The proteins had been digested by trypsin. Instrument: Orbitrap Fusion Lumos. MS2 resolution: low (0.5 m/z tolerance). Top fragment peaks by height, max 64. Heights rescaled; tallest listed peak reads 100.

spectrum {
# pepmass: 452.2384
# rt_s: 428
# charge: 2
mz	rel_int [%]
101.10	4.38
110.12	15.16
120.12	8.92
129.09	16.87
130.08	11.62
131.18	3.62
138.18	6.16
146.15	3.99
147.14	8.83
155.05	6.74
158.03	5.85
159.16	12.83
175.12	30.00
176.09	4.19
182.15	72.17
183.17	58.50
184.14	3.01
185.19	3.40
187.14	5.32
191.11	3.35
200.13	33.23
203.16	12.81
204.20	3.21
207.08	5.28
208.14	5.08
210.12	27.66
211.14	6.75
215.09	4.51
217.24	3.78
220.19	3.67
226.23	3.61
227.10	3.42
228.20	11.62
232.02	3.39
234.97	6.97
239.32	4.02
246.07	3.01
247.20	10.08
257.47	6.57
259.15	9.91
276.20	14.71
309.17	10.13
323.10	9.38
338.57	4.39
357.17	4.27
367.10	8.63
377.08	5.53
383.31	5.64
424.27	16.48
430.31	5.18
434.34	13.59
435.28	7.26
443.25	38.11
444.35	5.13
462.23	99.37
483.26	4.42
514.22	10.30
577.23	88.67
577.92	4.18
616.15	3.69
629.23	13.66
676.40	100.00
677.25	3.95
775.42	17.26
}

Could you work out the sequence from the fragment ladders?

The neutral mass calculated from the precursor m/z 452.2384 and charge 2+ is 902.462 Da.

Here is the y series, read from the C-terminus and starting from water plus a proton (19.018):
y1 175.12: +156.10 = R
y2 276.20: +101.08 = T
y3 462.23: +186.03 = W
y4 577.23: +115.00 = D
y5 676.40: +99.17 = V
y6 775.42: +99.02 = V
Whole peptide (MH+) minus the last y ion: 128.05 = K/Q

The matched peptide is QVVDWTR, calculated mass 902.461 Da. These steps cannot tell K from Q.

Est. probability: 0.99
Ion assignments:
101.10: a1
158.03: y1-NH3
159.16: W immonium
175.12: y1
200.13: a2
210.12: b2-H2O
228.20: b2
259.15: y2-NH3
276.20: y2
309.17: b3-H2O
424.27: b4-H2O
443.25: precursor-H2O++
462.23: y3
577.23: y4
676.40: y5
677.25: y5 isotope
775.42: y6